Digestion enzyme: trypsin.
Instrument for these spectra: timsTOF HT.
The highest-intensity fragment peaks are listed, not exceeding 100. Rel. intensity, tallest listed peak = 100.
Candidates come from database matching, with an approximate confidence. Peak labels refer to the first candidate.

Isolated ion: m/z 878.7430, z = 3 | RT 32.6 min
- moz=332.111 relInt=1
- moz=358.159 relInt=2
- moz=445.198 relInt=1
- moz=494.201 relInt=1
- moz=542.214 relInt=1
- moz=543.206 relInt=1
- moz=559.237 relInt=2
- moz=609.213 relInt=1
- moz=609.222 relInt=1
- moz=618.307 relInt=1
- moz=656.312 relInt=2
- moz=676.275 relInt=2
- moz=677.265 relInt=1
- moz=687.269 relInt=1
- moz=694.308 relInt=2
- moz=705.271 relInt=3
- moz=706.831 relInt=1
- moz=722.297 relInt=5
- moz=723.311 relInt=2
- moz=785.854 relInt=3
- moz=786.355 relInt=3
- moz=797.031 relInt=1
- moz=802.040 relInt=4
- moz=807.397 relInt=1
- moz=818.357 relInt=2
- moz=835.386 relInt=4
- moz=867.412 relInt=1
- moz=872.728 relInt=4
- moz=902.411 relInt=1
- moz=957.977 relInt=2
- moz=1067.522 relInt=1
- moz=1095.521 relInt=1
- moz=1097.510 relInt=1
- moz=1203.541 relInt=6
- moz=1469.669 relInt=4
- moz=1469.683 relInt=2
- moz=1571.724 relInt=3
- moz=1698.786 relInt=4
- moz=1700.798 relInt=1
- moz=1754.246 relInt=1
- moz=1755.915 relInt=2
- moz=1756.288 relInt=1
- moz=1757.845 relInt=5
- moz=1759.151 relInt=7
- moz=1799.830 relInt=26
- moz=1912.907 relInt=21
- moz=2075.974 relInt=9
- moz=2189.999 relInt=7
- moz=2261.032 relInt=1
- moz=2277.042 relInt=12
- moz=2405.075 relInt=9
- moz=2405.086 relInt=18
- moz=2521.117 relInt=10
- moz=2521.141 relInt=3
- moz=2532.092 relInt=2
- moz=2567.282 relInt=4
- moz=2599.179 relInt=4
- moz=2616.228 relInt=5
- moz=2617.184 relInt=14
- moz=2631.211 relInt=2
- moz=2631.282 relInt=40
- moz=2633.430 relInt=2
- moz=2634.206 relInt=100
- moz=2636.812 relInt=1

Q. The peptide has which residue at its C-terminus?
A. K = lysine.

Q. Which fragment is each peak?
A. 332.11 (internal DES), 358.16 (b3), 445.20 (b4), 542.21 (b5-NH3), 559.24 (b5), 656.31 (y12²⁺), 694.31 (a6), 705.27 (b6-NH3), 706.83 (y13²⁺), 722.30 (b6), 785.85 (y15²⁺), 786.36 (y15²⁺ iso1), 818.36 (b7-NH3), 835.39 (b7), 872.73 (prec-H2O³⁺), 1095.52 (y20²⁺), 1203.54 (y22²⁺), 1469.67 (y14), 1698.79 (y16), 1799.83 (y17), 1912.91 (y18), 2075.97 (y19), 2190.00 (y20), 2277.04 (y21), 2521.12 (y23), 2634.21 (prec)

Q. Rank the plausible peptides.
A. IDESNYITQTGTGSHSNMYISTSK 99%